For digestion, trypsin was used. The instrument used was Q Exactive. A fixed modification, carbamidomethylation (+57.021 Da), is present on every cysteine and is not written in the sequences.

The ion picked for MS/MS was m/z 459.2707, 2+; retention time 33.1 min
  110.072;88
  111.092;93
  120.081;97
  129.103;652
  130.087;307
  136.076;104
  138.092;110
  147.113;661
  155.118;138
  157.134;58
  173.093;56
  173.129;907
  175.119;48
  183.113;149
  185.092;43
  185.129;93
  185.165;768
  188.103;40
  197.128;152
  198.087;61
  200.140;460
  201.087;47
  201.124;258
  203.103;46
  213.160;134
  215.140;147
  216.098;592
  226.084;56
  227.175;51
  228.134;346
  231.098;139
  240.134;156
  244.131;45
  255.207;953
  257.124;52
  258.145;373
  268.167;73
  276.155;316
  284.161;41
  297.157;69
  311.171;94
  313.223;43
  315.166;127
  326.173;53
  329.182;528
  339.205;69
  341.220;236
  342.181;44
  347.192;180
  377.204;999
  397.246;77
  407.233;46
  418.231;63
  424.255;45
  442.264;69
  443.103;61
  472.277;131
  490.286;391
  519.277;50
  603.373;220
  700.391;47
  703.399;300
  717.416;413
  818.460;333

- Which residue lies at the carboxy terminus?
  Residue: lysine (K).

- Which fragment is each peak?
  147.11 y1, 276.16 y2, 377.20 y3, 490.29 y4, 603.37 y5, 717.42 y6, 818.46 y7, 201.12 b2, 315.17 b3, 129.10 y1-H2O, 130.09 y1-NH3, 258.15 y2-H2O, 472.28 y4-H2O, 700.39 y6-NH3, 183.11 b2-H2O, 297.16 b3-H2O, 173.13 a2, 188.10 internal TN-CO, 197.13 internal LT-H2O, 198.09 internal TN-H2O, 200.14 internal NL-CO, 203.10 internal TE-CO, 215.14 internal LT, 216.10 internal TN, 227.18 internal LL, 228.13 internal NL, 231.10 internal TE, 311.17 internal TNL-H2O, 329.18 internal TNL, 341.22 internal NLL, 442.26 internal TNLL

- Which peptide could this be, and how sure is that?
    VTNLLTEK (confident, 99%)

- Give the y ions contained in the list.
  y1, y2, y3, y4, y5, y6 and y7.

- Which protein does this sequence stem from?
  ATP-dependent zinc metalloprotease FtsH (ftsH, A0A0B7GPU4, Treponema phagedenis), residues 610 to 617.